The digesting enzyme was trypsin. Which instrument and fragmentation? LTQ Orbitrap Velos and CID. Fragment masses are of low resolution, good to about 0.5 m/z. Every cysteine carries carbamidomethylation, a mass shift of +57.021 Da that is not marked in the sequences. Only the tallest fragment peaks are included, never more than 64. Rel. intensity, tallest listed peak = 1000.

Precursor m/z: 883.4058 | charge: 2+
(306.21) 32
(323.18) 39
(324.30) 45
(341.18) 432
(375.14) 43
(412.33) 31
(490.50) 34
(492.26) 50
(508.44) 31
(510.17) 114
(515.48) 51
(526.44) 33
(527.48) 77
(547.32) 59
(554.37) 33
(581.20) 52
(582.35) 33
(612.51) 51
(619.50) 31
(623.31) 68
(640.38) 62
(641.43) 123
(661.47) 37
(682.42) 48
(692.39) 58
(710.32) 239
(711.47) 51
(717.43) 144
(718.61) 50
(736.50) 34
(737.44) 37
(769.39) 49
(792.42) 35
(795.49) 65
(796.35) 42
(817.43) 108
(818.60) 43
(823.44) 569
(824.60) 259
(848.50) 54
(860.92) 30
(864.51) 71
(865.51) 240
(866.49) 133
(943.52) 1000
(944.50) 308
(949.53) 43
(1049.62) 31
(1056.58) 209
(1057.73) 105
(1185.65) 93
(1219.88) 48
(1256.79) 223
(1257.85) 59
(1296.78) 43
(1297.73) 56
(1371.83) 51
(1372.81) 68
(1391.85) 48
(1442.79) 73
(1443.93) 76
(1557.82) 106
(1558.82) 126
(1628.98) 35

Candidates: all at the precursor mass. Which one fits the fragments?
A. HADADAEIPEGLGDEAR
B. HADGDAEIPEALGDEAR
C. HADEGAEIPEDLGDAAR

HADADAEIPEGLGDEAR, option A.

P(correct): 99%
Identified fragments:
y3 375.14
y5 547.32
y7 717.43
y9 943.52
y10 1056.58
y11 1185.65
y12 1256.79
y13 1371.83
y14 1442.79
y15 1557.82
b3 324.30
b5 510.17
b6 581.20
b7 710.32
b8 823.44
b10 1049.62
b3-H2O 306.21
b5-H2O 492.26
b7-H2O 692.39
a7 682.42
a8 795.49
b7 13C 711.47
y7 13C 718.61
b8 13C 824.60
y9 13C 944.50
y10 13C 1057.73
y12 13C 1257.85
y14 13C 1443.93
y15 13C 1558.82